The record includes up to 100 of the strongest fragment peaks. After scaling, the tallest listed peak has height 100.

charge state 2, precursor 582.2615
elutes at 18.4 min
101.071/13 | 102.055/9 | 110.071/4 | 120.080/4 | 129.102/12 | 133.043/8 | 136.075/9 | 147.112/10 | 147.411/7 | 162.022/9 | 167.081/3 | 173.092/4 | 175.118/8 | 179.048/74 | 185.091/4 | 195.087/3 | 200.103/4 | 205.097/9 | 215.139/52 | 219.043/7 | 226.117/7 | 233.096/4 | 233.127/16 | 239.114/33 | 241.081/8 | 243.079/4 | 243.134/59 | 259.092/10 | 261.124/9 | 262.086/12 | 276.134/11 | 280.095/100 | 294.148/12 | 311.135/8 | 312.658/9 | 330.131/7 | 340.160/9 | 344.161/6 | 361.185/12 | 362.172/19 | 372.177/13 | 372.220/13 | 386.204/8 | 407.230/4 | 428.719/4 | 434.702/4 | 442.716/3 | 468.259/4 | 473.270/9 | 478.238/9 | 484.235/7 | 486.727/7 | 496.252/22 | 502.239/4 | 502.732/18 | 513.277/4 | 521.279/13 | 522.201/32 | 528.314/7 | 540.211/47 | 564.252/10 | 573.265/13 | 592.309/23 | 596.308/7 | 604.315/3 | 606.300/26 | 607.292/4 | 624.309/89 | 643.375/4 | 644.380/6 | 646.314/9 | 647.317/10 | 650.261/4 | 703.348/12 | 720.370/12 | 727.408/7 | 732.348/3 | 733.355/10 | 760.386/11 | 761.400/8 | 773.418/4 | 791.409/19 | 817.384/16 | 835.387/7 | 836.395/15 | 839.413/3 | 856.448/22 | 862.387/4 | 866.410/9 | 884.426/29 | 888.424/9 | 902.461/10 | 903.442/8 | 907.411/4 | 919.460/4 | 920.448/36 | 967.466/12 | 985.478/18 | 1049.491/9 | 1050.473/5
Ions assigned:
ion	m/z
y1	179.048
y2	280.095
y4	540.211
b2	239.114
b3	340.160
b5	496.252
b6	624.309
b6^2	312.658
b7^2	361.185
b8	884.426
b8^2	442.716
b9	985.478
y2-18	262.086
y4-18	522.201
y5-18	650.261
b5-18	478.238
b6-18	606.300
b7-18	703.348
b8-18	866.410
b9-18	967.466
b9-18^2	484.235
a5	468.259
a6	596.308
internal-QP	226.117
internal-PY-28	233.127
internal-PY	261.124
internal-PYT-18	344.161
internal-PYT	362.172
internal-TGVQ	386.204
immonium Q	101.071
immonium H	110.071
immonium C(cam)	133.043
immonium Y	136.075
Proposed sequence: THTGVQPYTC(+57.02)
Certainty: secure
Other contenders: -
Modifications: carbamidomethylation on C10
Calculated monoisotopic mass: 1162.5077 Da
Explained intensity: 50%
Cleavages seen: 7 of 9
Observed mass: 1162.508 Da
Specificity: one end was not made by the enzyme
Order taken from the database: T1-H2, G4-V5

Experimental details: Conditions of this sample: run type: standard; material: synthetic tryptic peptide pool. Instrument: Orbitrap Fusion ETD, HCD. Sample: chemically synthesised peptides.